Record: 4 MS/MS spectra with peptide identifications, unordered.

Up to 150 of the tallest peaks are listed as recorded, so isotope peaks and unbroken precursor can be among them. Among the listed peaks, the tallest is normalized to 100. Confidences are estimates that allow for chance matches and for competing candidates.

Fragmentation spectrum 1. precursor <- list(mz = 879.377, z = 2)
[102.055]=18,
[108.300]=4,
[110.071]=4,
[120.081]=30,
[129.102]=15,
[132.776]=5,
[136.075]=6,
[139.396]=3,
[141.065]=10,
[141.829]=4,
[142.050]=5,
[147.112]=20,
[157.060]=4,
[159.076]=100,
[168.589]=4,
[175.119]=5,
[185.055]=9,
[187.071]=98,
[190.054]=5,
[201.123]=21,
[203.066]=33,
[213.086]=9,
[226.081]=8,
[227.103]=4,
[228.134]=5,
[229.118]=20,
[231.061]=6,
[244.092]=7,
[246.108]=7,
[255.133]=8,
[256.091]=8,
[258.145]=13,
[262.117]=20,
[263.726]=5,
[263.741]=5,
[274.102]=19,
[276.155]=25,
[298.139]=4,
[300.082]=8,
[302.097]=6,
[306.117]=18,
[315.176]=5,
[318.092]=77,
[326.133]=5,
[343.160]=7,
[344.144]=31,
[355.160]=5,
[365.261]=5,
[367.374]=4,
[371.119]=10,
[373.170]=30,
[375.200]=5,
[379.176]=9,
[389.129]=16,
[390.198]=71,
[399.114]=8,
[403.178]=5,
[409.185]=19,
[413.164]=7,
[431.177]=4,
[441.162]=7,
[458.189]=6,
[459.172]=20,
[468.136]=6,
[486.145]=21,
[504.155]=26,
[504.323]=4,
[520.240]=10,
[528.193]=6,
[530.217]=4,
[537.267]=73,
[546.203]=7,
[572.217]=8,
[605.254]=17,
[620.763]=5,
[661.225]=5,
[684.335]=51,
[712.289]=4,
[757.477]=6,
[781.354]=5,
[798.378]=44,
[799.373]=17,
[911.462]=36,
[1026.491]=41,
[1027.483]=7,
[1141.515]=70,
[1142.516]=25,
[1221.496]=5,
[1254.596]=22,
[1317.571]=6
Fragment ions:
imm(F): 120.081
y1-18: 129.102
y1: 147.112
a2: 159.076
internal SD-18: 185.055
b2: 187.071
internal DL-28: 201.123
internal SD: 203.066
internal LN: 228.134
internal DL: 229.118
internal DD: 231.061
internal NQ(+0.98): 244.092
a3: 246.108
b3-18: 256.091
y2-18: 258.145
internal NF: 262.117
b3: 274.102
y2: 276.155
internal SDD-18: 300.082
internal SDD: 318.092
internal DLN: 343.160
internal DDL: 344.144
b4-18: 371.119
y3-17: 373.170
internal LNF: 375.200
b4: 389.129
y3: 390.198
internal NFF: 409.185
internal SDDL: 431.177
internal DDLN: 458.189
internal DDLD: 459.172
b5-18: 486.145
b5: 504.155
y4-17: 520.240
y4: 537.267
y5: 684.335
y6-17: 781.354
y6: 798.378
y7: 911.462
y8: 1026.491
y9: 1141.515
y9+i: 1142.516
b11: 1221.496
y10: 1254.596
Proposed peptide: DASDDLDDLNFFNQ(+0.98)K
How sure: 99%
Chemical formula: C75H108N18O31
Organism: Homo sapiens
Residues whose order the peaks leave open: D1-A2

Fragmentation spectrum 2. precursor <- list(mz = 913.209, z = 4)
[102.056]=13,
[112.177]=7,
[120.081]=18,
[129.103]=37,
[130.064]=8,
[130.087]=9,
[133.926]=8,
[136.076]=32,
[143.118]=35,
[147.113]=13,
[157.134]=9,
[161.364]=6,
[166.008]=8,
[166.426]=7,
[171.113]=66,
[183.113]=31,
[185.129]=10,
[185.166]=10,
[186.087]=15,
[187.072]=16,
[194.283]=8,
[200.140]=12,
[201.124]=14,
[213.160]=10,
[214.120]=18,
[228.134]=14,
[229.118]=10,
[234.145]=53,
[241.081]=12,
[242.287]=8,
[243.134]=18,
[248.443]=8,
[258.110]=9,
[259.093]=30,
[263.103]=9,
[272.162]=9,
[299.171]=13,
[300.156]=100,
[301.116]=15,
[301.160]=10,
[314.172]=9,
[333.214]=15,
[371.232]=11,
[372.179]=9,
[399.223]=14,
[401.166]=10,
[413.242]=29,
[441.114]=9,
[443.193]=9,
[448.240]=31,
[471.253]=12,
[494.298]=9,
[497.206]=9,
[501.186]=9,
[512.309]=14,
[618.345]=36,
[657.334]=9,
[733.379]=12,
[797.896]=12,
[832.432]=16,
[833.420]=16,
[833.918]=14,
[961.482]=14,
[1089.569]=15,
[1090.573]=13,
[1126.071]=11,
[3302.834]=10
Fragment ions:
imm(E): 102.056
imm(F): 120.081
y1-18: 129.103
y1-17: 130.087
imm(Y): 136.076
a2: 143.118
y1: 147.113
internal AI-28: 157.134
b2: 171.113
internal AI: 185.129
internal VL-28: 185.166
internal AN: 186.087
internal DA: 187.072
internal NL-28: 200.140
internal EV-28: 201.124
internal VL: 213.160
internal VN: 214.120
internal NL: 228.134
internal EV: 229.118
y2: 234.145
internal EE-18: 241.081
internal IE: 243.134
internal DAA: 258.110
internal EE: 259.093
internal FD: 263.103
a3: 272.162
internal NAI: 299.171
b3: 300.156
internal DAN: 301.116
b3+i: 301.160
internal AIE: 314.172
y3: 333.214
a4: 371.232
internal IEE: 372.179
b4: 399.223
internal EVDG: 401.166
internal AEVL: 413.242
y4: 448.240
internal ENVK: 471.253
b5-18: 494.298
b5: 512.309
y6: 618.345
y7: 733.379
y14^2: 797.896
y8: 832.432
y15^2: 833.420
y15^2+i: 833.918
y9: 961.482
y10: 1089.569
y10+i: 1090.573
Proposed peptide: VAEVLFDAADANAIEEVNLAYENVKEVDGLDVSK
How sure: 90%
Chemical formula: C160H253N39O58
Organism: Homo sapiens
Residues whose order the peaks leave open: V1-A2, F6-L19, Y21-V24, G29-L30

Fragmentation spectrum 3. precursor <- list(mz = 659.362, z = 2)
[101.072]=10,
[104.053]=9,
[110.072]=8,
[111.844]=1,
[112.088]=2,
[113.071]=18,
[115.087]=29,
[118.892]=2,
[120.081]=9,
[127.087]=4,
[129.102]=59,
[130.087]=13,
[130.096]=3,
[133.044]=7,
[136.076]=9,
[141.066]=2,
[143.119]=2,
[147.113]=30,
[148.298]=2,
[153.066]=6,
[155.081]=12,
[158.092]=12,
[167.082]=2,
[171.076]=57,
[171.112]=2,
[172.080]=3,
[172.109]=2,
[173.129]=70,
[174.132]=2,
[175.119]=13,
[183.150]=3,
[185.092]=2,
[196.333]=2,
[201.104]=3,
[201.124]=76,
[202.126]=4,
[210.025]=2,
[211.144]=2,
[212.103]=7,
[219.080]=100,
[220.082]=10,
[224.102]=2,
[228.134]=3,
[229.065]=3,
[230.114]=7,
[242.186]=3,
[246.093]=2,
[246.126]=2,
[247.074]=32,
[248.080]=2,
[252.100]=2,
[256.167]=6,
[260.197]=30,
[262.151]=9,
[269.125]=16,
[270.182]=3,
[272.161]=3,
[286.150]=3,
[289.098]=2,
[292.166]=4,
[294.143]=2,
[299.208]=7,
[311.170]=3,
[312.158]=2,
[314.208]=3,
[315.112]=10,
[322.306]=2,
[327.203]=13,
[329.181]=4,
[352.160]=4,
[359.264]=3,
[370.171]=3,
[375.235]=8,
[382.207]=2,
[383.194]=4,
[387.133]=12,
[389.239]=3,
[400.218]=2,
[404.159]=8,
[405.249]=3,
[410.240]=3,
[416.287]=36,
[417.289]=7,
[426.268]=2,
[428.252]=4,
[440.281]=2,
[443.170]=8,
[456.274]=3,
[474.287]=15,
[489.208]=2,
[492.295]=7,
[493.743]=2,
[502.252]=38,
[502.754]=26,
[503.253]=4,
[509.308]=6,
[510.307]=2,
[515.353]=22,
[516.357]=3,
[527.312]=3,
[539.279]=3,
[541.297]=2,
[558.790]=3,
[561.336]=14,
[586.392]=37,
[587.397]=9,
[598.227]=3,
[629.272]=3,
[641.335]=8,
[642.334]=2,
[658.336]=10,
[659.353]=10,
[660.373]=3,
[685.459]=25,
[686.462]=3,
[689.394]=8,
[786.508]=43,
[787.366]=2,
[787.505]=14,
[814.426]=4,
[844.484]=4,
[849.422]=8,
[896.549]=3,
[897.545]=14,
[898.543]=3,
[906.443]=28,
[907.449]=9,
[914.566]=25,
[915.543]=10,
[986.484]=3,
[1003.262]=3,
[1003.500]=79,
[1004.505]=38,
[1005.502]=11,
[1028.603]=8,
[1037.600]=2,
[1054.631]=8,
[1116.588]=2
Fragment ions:
imm(Q): 101.072
imm(M): 104.053
y1-18: 129.102
y1-17: 130.087
y1: 147.113
a2: 219.080
a2+i: 220.082
internal AVG: 228.134
b2-18: 229.065
y2-18: 242.186
b2: 247.074
b2+i: 248.080
internal VGV: 256.167
y2: 260.197
internal VAV: 270.182
internal TVA: 272.161
internal QTV-18: 311.170
internal VAVG: 327.203
internal QTV: 329.181
y3: 359.264
b3-17: 387.133
internal QTVA: 400.218
b3: 404.159
y4: 416.287
y4+i: 417.289
y5: 515.353
y5+i: 516.357
y6: 586.392
y6+i: 587.397
y7: 685.459
y7+i: 686.462
y8: 786.508
y8+i: 787.505
y9-18: 896.549
y9-17: 897.545
y9-17+i: 898.543
y9: 914.566
y10-17: 1054.631
Proposed peptide: DMR(+0.98)QTVAVGVIK
How sure: 99%
Chemical formula: C56H100N16O18S
Residues whose order the peaks leave open: D1-M2

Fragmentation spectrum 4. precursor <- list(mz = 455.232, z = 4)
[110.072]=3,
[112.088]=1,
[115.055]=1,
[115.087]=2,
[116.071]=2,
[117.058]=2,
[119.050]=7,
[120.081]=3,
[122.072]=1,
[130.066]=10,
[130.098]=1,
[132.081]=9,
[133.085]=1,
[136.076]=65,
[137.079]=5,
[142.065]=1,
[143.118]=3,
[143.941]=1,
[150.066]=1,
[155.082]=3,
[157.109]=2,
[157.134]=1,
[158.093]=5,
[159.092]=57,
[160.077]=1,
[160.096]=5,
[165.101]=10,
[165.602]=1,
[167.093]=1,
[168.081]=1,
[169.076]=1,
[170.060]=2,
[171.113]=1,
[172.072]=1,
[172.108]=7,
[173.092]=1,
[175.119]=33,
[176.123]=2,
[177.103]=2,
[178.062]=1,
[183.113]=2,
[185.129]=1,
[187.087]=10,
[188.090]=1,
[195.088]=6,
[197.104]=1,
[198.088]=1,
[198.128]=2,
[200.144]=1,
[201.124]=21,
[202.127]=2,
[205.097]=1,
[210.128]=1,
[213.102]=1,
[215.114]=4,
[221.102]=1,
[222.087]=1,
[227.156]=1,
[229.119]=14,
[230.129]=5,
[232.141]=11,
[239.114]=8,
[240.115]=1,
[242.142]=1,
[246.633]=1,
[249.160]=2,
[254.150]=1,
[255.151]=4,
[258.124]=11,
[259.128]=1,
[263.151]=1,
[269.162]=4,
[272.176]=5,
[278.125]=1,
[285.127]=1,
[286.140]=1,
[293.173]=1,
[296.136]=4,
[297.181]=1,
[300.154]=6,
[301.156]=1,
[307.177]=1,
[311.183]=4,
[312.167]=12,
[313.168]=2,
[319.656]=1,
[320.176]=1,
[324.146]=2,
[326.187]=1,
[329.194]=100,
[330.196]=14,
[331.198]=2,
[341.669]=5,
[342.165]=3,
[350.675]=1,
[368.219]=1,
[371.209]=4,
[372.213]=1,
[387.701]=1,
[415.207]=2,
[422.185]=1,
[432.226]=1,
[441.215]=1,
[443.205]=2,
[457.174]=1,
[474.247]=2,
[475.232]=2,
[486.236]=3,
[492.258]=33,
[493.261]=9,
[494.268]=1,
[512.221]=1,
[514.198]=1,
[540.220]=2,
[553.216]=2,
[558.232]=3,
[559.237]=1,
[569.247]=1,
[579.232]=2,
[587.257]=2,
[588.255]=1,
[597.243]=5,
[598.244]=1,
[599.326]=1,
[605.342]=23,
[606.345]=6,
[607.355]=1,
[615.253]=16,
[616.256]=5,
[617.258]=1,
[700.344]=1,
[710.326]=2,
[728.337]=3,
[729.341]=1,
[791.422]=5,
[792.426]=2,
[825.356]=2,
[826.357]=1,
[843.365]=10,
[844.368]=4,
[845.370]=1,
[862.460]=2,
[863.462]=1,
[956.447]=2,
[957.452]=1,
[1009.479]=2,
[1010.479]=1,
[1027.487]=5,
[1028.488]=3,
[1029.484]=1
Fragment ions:
imm(H): 110.072
imm(R-17): 112.088
imm(F): 120.081
imm(Y): 136.076
imm(Y)+i: 137.079
internal GL-28: 143.118
internal PG: 155.082
y1-18: 157.109
internal LA-28: 157.134
y1-17: 158.093
imm(W): 159.092
imm(W)+i: 160.096
y3^2: 165.101
y3^2+i: 165.602
internal HG-28: 167.093
internal GL: 171.113
y1: 175.119
y1+i: 176.123
internal GF-28: 177.103
internal LA: 185.129
internal HG: 195.088
internal LD-28: 201.124
internal LD-28+i: 202.127
internal GF: 205.097
b4-18^2: 213.102
y2-17: 215.114
b2-18: 221.102
internal LD: 229.119
internal AW-28: 230.129
y2: 232.141
b2: 239.114
b2+i: 240.115
y4^2: 246.633
internal AW: 258.124
internal AW+i: 259.128
b3-18: 278.125
internal DGL: 286.140
b3: 296.136
internal DLA: 300.154
internal DLA+i: 301.156
y3-18: 311.183
y3-17: 312.167
y3-17+i: 313.168
y3: 329.194
y3+i: 330.196
y3+2i: 331.198
internal LAW: 371.209
internal LAW+i: 372.213
y6-17^2: 387.701
a4: 415.207
b8^2: 422.185
b4: 443.205
y4-18: 474.247
y4-17: 475.232
internal DLAW: 486.236
y4: 492.258
y4+i: 493.261
y4+2i: 494.268
b5-18: 540.220
b5: 558.232
b5+i: 559.237
a6: 587.257
a6+i: 588.255
b6-18: 597.243
b6-18+i: 598.244
y5: 605.342
y5+i: 606.345
b6: 615.253
b6+i: 616.256
b6+2i: 617.258
a7: 700.344
b7-18: 710.326
b7: 728.337
b7+i: 729.341
y6: 791.422
y6+i: 792.426
b8-18: 825.356
b8-18+i: 826.357
b8: 843.365
b8+i: 844.368
b8+2i: 845.370
y7: 862.460
y7+i: 863.462
b9: 956.447
b9+i: 957.452
b10-18: 1009.479
b10-18+i: 1010.479
b10: 1027.487
b10+i: 1028.488
b10+2i: 1029.484
Proposed peptide: THGFDGLDLAWLYPGR
How sure: 99%
Chemical formula: C85H120N22O23
Organism: Homo sapiens
Residues whose order the peaks leave open: T1-H2

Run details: The biological source of the sample is Homo sapiens. The enzyme used for digestion was trypsin. Fragment ions were generated by HCD.